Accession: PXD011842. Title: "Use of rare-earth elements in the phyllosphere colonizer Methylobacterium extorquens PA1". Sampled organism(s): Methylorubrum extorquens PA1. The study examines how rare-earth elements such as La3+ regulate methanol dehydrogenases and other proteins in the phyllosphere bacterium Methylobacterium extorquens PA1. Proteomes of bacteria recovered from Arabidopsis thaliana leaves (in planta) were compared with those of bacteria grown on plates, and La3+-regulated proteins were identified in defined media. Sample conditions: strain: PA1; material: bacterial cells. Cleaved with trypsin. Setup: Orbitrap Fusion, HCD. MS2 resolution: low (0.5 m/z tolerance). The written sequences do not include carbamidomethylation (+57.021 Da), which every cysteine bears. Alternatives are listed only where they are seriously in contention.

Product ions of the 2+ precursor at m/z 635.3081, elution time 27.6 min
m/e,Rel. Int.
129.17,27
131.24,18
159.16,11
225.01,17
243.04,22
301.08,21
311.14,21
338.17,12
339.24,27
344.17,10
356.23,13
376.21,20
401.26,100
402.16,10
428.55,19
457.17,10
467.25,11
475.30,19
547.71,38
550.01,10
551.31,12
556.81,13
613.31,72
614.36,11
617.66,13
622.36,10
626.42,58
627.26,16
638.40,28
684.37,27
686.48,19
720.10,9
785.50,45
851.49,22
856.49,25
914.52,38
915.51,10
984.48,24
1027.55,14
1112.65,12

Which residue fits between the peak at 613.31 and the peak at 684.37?
Difference 71.06, in line with alanine (A) (residue mass 71.04).

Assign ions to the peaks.
401.26 (y3 +PER) | 613.31 (y5 +PD) | 684.37 (y6 +A) | 785.50 (y7 +T) | 914.52 (y8 +E) | 1027.55 (y9 +L) | 243.04 (b2 +QN) | 356.23 (b3 +L) | 338.17 (b3-18) | 339.24 (b3-17) | 467.25 (b4-18) | 851.49 (b8-18) | 626.42 (precursor-18(2+)) | 402.16 (y3 isotope) | 614.36 (y5 isotope) | 915.51 (y8 isotope)

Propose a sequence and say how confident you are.
1) QNLETAPDPER - confident, 99%

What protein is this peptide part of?
Dimethylmenaquinone methyltransferase (TK0001_1870, A0A2N9AMF5), residues 111 to 121; it is shared, with other genes numbering 1.

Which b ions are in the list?
b2 and b3.

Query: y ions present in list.
y3, y5, y6, y7, y8 and y9.